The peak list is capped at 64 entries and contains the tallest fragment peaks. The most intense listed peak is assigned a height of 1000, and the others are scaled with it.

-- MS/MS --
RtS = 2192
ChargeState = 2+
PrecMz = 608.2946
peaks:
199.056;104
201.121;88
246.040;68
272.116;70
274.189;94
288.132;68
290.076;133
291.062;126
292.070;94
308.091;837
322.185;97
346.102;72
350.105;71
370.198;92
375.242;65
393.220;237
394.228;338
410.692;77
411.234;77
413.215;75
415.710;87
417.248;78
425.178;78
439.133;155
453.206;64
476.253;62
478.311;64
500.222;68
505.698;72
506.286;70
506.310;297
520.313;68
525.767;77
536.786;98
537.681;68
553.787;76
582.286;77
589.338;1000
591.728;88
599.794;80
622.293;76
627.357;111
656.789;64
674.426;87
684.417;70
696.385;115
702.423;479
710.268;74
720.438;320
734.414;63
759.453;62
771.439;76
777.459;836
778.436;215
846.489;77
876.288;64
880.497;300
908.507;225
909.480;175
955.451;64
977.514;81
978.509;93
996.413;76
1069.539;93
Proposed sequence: ALHALTLGMC[+57.0215]E
Certainty: 0.99
Monoisotopic mass: 1214.5788 Da
Intensity explained: 52%
Cleavages seen: 6 of 10
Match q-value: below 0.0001
Species: Caulobacter vibrioides
Peptide ends: one end was not made by the enzyme
Residues whose order the peaks leave open: A1-H3, T6-L7, C10-E11
Labelled peaks: b6-H2O 589.338, y2 308.091, b8 777.459, b7-H2O 702.423, b7 720.438, b5 506.310, b4 393.220, b9 908.507, y3 439.133, y2-H2O 290.076, b3 322.185, prec-NH3++ 599.794, b10-H2O++ 525.767, a5 478.311, b8-H2O 759.453

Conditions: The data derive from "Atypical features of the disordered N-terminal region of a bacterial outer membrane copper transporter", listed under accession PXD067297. The sample originates from Caulobacter vibrioides NA1000. Conditions of this sample: strain: NA1000; medium: PYE. Cleavage enzyme: trypsin. Mass spectrometer used: timsTOF Pro.